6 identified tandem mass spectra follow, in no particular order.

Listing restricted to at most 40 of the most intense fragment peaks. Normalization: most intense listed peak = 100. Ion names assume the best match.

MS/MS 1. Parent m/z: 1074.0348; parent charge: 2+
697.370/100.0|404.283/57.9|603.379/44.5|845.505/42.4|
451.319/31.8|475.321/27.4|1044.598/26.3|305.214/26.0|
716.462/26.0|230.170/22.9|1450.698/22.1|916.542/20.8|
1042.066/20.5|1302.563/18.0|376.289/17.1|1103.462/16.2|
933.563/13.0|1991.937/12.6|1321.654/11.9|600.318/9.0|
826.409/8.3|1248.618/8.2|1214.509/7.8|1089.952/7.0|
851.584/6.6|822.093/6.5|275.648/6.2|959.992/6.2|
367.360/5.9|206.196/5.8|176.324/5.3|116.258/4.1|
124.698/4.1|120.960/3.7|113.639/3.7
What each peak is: 305.214 = tag ion, 376.289 = a1, 404.283 = b1, 451.319 = y1, 475.321 = b2, 600.318 = y2, 603.379 = b3, 697.370 = y3, 716.462 = b4, 826.409 = y4, 845.505 = b5, 916.542 = b6, 1044.598 = b7, 1103.462 = y6, 1214.509 = y7-NH3, 1302.563 = y8, 1321.654 = b9, 1450.698 = b10
Proposed peptides: {"[+304.2071]-VAQLEAQC[+45.9877]QEPC[+45.9877]K[+304.2071]": 0.90}

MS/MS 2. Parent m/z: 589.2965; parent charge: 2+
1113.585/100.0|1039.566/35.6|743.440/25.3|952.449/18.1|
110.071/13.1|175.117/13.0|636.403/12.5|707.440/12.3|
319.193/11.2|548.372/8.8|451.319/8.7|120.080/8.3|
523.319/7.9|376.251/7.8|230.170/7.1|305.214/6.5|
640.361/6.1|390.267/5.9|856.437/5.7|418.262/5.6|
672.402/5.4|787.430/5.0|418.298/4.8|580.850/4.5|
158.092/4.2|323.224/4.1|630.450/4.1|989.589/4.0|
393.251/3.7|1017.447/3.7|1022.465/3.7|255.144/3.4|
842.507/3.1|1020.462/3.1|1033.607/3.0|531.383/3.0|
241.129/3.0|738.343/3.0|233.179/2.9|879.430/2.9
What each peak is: 120.080 = imm(F), 158.092 = y1-NH3, 175.117 = y1, 305.214 = tag ion, 376.251 = b1, 523.319 = b2, 636.403 = b3, 707.440 = b4, 738.343 = y6-CH4SO, 856.437 = b5
Proposed peptides: {"[+304.2071]-AFLAC[+45.9877]M[+15.9949]R": 0.90}

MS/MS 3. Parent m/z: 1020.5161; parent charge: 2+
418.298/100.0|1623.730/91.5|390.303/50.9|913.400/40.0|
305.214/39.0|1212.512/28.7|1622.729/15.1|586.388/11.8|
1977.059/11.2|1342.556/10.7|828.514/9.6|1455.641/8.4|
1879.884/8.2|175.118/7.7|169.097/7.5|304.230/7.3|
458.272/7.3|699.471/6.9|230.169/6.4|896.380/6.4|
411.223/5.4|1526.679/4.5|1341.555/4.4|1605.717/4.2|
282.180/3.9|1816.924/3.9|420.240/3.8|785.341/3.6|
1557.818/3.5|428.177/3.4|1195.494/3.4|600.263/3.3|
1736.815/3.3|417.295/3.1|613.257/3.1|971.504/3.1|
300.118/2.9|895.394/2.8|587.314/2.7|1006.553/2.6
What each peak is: 169.097 = int PA, 175.118 = y1, 282.180 = int PAI, 300.118 = int PSD, 305.214 = tag ion, 390.303 = a1, 411.223 = int PAIE, 418.298 = b1, 428.177 = int PSDQ, 586.388 = b3, 600.263 = y4, 613.257 = int PSDQGQ, 699.471 = b4, 785.341 = y6, 828.514 = b5, 896.380 = y7-NH3, 913.400 = y7, 1195.494 = y10-NH3, 1212.512 = y10, 1341.555 = y11, 1622.729 = y14
Proposed peptides: {"[+304.2071]-LPAIEPSDQGQYLC[+45.9877]R": 0.90}

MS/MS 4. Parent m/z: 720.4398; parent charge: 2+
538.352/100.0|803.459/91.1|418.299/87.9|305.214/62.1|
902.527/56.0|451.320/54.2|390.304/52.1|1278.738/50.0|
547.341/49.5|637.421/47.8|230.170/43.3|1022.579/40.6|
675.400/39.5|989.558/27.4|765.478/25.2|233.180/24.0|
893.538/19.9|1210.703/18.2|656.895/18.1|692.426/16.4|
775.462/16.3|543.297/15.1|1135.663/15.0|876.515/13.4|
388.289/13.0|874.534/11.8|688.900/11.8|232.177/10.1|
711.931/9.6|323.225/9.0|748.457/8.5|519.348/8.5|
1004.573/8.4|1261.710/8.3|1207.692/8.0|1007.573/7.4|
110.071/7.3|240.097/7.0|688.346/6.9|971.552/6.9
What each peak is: 305.214 = tag ion, 390.304 = a1, 418.299 = b1, 451.320 = y1, 519.348 = a2, 538.352 = y2, 547.341 = b2, 637.421 = y3, 675.400 = b3, 711.931 = precursor-NH3^2+, 748.457 = y4-NH3, 765.478 = y4, 775.462 = a4, 803.459 = b4, 874.534 = a5, 876.515 = y5-NH3, 893.538 = y5, 902.527 = b5, 971.552 = b6-H2O, 989.558 = b6, 1004.573 = y6-H2O, 1022.579 = y6
Proposed peptides: {"(tmtpro)-IEQQVSK(tmtpro)": 0.99}
Theoretical neutral mass: 1438.8641 Da; Explained intensity: 74%

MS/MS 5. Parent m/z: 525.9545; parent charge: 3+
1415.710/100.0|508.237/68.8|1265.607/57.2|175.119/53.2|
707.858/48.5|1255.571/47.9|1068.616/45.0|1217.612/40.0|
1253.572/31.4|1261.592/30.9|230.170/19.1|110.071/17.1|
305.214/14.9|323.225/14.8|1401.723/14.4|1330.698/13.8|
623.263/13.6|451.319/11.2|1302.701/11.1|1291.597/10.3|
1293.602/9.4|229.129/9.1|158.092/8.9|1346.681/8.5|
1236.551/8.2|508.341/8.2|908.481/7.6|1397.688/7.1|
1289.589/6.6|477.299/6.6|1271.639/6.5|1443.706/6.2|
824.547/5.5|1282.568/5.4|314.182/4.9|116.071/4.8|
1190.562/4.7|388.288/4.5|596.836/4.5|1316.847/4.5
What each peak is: 158.092 = y1-NH3, 175.119 = y1, 229.129 = y2-NH3, 305.214 = tag ion, 477.299 = b3^2+, 508.237 = y4, 623.263 = y5, 824.547 = b2, 1068.616 = b4, 1217.612 = b5, 1302.701 = a6, 1330.698 = b6, 1401.723 = b7
Proposed peptides: {"[+304.2071]-SK[+304.2071]EDC[+45.9877]IAR": 0.90}

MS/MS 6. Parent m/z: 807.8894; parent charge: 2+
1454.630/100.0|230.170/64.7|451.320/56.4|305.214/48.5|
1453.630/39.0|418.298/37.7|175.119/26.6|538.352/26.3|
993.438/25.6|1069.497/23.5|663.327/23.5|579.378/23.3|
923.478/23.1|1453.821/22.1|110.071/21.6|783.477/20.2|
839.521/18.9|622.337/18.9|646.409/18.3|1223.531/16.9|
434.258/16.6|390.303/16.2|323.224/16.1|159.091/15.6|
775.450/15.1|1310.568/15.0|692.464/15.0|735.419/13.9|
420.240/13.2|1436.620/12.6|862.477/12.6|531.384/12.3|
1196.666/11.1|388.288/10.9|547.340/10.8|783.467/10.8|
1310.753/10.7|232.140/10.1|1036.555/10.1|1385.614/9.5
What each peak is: 159.091 = imm(W), 175.119 = y1, 232.140 = y2, 305.214 = tag ion, 622.337 = b3, 735.419 = b4, 993.438 = y8, 1069.497 = b7, 1223.531 = y10
Proposed peptides: {"[+304.2071]-STELC[+45.9877]GQWQGR": 0.90}

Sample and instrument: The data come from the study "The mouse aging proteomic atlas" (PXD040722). The biological material was derived from Mus musculus. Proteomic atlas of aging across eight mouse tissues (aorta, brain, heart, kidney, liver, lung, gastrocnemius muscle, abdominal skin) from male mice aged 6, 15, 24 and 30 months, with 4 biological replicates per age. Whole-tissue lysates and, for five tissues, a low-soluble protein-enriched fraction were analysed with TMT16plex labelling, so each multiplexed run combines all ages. Digestion was done with trypsin. For these measurements the instrument was Orbitrap Fusion Lumos.